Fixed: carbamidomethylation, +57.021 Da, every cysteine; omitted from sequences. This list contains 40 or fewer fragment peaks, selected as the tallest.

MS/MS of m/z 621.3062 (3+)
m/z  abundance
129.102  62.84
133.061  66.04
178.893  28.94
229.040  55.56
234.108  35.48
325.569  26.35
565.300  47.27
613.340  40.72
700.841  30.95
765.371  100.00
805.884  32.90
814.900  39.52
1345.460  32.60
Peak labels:
y1 +N	133.061
y2 +T	234.108
b12++	700.841
b13++ +E	765.371
b14++ +V	814.900
Putative IDs:
1. KLEESHNRFSATEVTN	0.90
Mods: none
Elemental formula: C78H124N24O29
Calculated monoisotopic mass: 1860.8966 Da
Intensity explained: 45%
Bond coverage: 4 of 15
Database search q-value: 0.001
Measured neutral mass: 1860.897 Da
Residues whose order the peaks leave open: K1-T12

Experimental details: Source organism: Homo sapiens. Sample conditions: material: frontal cortex; clinical group: Alzheimer's disease. The digesting enzyme was Lys-N. Fragmentation was carried out by HCD, with Orbitrap Eclipse as the instrument.